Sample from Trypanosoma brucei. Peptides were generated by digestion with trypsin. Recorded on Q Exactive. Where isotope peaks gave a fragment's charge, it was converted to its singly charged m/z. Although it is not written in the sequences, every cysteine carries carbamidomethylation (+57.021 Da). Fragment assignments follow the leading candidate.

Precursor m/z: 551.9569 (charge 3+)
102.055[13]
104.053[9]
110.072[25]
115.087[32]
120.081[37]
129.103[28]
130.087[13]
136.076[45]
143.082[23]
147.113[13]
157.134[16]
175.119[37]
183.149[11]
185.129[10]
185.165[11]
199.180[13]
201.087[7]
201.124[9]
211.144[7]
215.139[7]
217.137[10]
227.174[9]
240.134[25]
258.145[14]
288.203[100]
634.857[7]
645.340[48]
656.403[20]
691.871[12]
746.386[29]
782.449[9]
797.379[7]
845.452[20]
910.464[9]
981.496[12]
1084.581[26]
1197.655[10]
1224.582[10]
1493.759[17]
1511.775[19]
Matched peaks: 175.119 [y1 +R], 288.203 [y2 +I], 1084.581 [y9], 1197.655 [y10 +L], 634.857 [y11^2 +A], 691.871 [y12^2 +N], 1511.775 [y13 +E], 143.082 [b2 +AA], 1493.759 [y13-H2O], 115.087 [a2], 102.055 [imm(E)]
Call: AAENALAELRPDDIR
ID confidence: 99%
Competing matches: nothing close
Formula: C69H116N22O25; Mass error: +0.4 ppm; Matched intensity: 38%; Bond coverage: 7 of 14; Protein: Dynein heavy chain, putative (Tb07.29K4.310, Q57VT8); Protein's organism: Trypanosoma brucei; Stretches of unproven order: A7-D13